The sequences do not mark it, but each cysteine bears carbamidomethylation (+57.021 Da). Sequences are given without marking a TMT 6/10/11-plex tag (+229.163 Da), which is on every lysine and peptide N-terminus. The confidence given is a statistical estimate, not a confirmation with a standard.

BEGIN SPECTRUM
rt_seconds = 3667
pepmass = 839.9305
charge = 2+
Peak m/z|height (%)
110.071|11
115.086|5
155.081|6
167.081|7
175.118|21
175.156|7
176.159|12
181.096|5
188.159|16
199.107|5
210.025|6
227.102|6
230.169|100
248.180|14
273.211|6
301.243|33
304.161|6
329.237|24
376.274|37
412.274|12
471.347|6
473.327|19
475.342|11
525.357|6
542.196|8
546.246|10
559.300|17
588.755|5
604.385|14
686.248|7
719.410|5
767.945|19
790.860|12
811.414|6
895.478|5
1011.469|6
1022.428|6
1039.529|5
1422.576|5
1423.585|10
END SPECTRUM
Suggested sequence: VM[Oxidation]IY[Phospho]QDEVK
Probability: 99%
Chemical formula: C66[13C]8H122N13[15N]2O24PS; Theoretical neutral mass: 1677.8455 Da; Explained intensity: 48%; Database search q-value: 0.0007; Organism: Homo sapiens
Peak labels: tag ion = 230.17; a1 = 301.24; b1 = 329.24; y1 = 376.27; b2-CH4SO = 412.27; y2 = 475.34; b3-CH4SO = 525.36; y3 = 604.39; y4 = 719.41; b6-CH4SO = 1011.47

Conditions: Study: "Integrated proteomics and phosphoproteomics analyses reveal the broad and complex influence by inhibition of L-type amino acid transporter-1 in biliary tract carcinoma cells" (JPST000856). This sample is of Homo sapiens origin. Sample conditions: strain: KKU-213; material: biliary tract cancer cells; extract: IMAC phosphopeptide enrichment. Proteolytic enzyme: trypsin. Instrument used: Q Exactive.